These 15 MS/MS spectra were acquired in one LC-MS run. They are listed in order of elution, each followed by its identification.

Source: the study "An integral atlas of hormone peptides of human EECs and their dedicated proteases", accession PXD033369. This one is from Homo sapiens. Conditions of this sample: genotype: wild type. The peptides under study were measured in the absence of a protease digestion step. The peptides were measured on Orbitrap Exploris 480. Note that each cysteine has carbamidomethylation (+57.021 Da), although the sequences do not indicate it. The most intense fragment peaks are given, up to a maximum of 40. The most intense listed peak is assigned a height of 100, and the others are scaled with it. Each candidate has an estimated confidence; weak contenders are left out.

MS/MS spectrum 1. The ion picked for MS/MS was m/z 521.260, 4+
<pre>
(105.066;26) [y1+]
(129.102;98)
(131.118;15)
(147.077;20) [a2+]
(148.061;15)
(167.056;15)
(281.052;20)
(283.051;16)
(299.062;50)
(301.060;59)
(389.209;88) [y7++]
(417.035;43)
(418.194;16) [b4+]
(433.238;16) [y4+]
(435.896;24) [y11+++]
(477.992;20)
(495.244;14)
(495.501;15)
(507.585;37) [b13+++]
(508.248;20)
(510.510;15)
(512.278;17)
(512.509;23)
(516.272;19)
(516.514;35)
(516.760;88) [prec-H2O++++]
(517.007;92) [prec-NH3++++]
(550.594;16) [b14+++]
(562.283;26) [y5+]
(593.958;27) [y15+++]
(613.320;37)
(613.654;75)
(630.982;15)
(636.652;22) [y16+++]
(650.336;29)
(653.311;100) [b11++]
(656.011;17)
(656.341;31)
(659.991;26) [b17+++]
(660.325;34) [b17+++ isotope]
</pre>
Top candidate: SSKDVMEKREDSKEAEKS-(-0.98), 90%
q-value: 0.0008
From protein: Chromogranin-A (CHGA, P10645)

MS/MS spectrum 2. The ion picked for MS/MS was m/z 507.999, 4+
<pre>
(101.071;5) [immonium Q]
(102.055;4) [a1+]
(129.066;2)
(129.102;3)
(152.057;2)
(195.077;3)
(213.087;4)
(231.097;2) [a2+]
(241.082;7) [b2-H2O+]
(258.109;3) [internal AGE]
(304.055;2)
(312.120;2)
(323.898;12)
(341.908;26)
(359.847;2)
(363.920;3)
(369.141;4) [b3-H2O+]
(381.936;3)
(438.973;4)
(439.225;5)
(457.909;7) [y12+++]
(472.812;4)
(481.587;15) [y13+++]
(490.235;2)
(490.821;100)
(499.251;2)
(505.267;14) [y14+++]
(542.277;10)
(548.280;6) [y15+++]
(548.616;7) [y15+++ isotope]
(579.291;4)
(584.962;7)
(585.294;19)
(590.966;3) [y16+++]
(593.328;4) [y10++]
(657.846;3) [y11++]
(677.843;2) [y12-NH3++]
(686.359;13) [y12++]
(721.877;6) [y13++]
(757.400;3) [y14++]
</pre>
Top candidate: EEQEAAGEGRNQQKLRGE, 90%
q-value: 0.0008
From protein: Golgi membrane protein 1 (GOLM1, Q8NBJ4)

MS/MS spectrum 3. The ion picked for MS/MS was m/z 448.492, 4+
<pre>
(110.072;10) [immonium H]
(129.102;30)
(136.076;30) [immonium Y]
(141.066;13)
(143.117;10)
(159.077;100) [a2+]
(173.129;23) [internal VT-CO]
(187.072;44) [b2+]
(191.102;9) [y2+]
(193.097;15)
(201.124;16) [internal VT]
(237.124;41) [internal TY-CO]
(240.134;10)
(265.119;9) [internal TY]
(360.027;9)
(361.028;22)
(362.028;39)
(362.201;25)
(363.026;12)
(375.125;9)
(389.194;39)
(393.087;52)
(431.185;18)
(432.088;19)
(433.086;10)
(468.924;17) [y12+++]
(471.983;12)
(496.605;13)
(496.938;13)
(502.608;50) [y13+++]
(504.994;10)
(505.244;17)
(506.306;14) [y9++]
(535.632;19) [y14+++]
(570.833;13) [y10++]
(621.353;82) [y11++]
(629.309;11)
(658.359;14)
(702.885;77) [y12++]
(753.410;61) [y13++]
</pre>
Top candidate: DAVTYTEHAKRKTVTA, 90%
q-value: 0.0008
From protein: Histone H4 (H4C1, P62805)

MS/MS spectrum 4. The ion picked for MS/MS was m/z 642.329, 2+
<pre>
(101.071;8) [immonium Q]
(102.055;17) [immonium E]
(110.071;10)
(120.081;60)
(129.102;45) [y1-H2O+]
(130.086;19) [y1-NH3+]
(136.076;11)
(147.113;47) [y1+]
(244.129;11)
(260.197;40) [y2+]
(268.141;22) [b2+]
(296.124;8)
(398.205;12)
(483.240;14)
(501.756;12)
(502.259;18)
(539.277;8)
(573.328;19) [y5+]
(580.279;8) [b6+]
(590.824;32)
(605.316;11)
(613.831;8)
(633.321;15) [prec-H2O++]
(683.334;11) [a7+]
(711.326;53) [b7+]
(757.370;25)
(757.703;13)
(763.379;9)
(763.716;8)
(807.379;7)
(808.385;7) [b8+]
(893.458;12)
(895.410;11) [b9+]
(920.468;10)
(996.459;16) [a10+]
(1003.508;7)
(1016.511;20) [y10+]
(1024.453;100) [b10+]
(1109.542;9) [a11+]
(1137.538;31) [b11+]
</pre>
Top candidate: (-17.03)-QRPSGAMPSEIK, 99%
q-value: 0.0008
From protein: Noggin (NOG, Q13253)

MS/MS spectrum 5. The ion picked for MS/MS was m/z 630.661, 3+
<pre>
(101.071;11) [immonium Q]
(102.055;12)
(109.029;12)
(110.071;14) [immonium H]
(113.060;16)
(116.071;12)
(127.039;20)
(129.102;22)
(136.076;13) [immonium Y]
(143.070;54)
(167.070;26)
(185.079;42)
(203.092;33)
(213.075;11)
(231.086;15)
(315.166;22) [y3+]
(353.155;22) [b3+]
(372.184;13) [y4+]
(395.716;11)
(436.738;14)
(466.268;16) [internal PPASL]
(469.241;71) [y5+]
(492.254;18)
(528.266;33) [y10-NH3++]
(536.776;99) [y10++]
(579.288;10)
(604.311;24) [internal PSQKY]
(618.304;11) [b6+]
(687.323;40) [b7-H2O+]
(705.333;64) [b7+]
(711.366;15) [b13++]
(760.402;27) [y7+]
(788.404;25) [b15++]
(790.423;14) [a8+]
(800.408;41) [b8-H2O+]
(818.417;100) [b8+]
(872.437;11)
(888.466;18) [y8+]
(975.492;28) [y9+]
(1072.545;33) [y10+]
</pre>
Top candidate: NTHPPASLPSQKYPGPQA, 99%
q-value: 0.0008
From protein: Chromogranin-A (CHGA, P10645)

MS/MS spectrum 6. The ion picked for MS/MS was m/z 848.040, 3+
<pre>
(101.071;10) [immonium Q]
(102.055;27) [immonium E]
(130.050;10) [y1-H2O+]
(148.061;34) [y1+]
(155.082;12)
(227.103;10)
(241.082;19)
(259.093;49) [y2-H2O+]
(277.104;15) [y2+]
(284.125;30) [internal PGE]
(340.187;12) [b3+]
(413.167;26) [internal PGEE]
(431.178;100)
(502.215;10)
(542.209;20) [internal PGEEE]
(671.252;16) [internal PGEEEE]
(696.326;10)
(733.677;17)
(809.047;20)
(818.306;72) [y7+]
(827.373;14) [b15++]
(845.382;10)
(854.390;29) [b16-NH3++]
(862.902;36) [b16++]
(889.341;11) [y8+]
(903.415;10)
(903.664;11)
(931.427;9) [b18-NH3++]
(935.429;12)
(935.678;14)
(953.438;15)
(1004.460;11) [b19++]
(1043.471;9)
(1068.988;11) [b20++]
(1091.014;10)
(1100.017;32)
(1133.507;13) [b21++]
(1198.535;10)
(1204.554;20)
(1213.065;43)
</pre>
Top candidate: LPEPMQESKAEGNNQAPGEEEEE, 90%
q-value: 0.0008
From protein: Chromogranin-A (CHGA, P10645)

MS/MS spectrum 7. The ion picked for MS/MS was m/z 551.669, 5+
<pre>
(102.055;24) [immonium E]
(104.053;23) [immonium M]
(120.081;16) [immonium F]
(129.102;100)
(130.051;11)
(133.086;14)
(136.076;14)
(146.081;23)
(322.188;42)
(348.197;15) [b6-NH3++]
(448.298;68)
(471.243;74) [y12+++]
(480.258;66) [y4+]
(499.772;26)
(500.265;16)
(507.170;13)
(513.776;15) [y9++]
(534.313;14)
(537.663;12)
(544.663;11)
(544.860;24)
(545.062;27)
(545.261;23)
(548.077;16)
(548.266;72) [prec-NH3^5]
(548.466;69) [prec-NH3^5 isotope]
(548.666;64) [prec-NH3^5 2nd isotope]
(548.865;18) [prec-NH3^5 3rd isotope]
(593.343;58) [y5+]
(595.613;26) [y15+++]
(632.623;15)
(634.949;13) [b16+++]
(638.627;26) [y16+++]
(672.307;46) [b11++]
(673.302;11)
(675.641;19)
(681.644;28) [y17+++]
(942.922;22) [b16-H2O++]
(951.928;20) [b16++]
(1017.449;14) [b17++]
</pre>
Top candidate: KRLEGQEEEEDNRDSSMKLSFRA, 90%
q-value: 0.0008
From protein: Chromogranin-A (CHGA, P10645)

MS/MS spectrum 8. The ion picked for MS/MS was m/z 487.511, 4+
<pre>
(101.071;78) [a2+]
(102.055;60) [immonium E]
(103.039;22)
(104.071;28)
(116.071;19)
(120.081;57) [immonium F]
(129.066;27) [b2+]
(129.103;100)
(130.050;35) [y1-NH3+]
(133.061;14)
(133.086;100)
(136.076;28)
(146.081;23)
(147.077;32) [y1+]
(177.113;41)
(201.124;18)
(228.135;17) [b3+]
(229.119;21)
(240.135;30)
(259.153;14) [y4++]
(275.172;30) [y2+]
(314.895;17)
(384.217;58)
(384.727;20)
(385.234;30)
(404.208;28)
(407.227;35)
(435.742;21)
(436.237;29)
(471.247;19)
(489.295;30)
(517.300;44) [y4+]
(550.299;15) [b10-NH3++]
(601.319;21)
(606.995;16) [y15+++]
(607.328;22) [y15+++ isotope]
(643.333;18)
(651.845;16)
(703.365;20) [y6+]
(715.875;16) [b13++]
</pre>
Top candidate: GAVELKKNEFQGELEKQ, 90%
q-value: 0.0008
From protein: Golgi membrane protein 1 (GOLM1, Q8NBJ4)

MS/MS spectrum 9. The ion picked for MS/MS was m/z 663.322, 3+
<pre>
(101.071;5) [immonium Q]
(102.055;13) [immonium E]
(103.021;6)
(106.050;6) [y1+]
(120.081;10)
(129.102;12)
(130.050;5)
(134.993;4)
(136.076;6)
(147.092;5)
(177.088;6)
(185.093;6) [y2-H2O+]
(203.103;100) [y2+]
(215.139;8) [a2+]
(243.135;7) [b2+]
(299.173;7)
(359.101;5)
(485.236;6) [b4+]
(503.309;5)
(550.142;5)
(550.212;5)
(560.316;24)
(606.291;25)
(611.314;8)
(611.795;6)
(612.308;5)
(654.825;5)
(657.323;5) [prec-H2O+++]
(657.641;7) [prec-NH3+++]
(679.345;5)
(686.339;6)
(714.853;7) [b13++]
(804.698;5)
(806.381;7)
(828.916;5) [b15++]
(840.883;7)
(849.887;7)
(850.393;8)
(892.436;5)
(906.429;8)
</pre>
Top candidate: LENQSSQAELKEAVEEPS, 90%
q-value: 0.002
From protein: Chromogranin-A (CHGA, P10645)

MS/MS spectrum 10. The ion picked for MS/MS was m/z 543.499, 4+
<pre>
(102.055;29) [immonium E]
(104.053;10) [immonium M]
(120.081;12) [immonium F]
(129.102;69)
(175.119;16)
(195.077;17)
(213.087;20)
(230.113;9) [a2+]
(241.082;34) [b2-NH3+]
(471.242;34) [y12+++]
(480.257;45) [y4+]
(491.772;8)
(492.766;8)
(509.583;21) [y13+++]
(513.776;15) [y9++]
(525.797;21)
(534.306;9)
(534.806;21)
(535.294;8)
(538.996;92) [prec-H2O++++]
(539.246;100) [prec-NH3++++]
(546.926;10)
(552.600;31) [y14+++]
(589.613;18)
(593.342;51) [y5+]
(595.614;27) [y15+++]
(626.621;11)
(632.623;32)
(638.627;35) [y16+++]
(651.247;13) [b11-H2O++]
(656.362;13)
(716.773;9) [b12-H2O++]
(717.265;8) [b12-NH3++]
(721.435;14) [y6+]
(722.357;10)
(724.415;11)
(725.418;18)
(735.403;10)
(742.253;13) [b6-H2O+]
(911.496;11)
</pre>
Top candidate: QEEEEDNRDSSMKLSFRA, 99%
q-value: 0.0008
From protein: Chromogranin-A (CHGA, P10645)

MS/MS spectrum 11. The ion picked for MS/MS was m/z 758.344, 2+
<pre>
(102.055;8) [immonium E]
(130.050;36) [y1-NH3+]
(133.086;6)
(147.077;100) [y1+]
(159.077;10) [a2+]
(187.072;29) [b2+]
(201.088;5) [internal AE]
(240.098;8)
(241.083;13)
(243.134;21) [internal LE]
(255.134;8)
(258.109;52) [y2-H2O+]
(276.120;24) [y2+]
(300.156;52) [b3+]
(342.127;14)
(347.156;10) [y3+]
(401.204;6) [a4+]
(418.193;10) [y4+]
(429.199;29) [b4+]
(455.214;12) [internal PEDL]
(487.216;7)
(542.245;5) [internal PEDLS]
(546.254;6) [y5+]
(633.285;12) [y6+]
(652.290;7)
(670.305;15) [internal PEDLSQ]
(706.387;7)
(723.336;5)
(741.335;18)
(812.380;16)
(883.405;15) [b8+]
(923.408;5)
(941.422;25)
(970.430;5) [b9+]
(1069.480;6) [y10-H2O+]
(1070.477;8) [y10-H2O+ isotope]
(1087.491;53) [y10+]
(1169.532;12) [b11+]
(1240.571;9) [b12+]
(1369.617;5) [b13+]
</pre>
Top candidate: DALEPEDLSQAAEQ, 99%
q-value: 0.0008
From protein: Somatostatin (SST, P61278)

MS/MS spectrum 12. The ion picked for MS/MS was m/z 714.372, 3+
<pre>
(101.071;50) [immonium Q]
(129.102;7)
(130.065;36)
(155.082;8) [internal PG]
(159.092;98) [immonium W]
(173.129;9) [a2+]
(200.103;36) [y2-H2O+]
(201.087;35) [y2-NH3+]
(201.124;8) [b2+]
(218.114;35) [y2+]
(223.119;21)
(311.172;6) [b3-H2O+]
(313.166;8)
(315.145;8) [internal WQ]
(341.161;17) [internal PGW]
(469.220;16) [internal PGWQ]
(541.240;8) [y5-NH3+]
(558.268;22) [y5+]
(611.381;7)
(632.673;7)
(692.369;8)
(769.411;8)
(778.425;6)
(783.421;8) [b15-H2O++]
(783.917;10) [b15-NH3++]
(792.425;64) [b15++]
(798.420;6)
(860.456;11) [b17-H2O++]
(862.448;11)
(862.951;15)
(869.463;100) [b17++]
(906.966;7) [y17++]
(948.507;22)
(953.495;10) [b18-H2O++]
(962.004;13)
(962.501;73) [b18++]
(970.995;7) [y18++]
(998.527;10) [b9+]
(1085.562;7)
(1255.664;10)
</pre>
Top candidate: LSQGLVDREKGLSAEPGWQA, 90%
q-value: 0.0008
From protein: Chromogranin-A (CHGA, P10645)

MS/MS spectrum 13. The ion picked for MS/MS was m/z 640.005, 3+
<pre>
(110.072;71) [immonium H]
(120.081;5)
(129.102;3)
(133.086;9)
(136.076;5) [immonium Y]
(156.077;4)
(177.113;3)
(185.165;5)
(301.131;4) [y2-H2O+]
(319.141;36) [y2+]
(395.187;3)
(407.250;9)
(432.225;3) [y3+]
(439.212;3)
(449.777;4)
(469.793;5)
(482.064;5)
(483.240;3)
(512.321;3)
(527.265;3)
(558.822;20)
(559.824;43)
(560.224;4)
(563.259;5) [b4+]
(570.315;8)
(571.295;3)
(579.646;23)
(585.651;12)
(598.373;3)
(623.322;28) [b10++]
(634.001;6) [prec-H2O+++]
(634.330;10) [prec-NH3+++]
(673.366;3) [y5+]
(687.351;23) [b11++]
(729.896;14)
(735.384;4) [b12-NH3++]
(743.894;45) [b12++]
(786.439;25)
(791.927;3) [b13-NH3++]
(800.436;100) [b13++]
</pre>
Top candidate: RQYDRVAQLDQLLHY, 90%
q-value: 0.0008
From protein: Secretogranin-1 (CHGB, P05060)

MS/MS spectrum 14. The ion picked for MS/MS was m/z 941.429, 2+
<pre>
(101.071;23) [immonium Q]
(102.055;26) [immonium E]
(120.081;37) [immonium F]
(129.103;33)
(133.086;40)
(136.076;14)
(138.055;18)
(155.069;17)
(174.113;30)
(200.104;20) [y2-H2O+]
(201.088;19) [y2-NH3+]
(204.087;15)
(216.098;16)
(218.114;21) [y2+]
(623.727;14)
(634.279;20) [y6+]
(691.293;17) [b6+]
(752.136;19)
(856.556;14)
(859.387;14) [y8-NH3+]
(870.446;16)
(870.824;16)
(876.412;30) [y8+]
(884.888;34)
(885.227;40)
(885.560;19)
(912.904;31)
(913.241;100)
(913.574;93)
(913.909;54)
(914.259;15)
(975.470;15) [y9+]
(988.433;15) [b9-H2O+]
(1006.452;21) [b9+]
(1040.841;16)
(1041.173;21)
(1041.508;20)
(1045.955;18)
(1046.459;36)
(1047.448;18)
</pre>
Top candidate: GFEDELSEVLENQSSQA, 90%
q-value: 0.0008
From protein: Chromogranin-A (CHGA, P10645)

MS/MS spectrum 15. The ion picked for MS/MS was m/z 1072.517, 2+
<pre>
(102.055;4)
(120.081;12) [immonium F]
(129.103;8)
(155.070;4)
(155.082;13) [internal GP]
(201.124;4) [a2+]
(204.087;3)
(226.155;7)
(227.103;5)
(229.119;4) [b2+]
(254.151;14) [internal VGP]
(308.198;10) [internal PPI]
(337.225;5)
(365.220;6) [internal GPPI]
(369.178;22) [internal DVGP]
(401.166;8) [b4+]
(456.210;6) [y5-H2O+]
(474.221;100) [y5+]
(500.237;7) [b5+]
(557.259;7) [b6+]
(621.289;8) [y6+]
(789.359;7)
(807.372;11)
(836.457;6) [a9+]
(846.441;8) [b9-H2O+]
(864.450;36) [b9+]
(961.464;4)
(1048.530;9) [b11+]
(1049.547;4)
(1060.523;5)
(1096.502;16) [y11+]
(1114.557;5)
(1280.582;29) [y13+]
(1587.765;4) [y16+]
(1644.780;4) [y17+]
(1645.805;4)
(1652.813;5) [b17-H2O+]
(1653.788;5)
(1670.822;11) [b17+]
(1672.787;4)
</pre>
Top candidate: DLGDVGPPIPSPGFSSFPGVDS, 90%
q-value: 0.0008
From protein: Olfactomedin-4 (OLFM4, Q6UX06)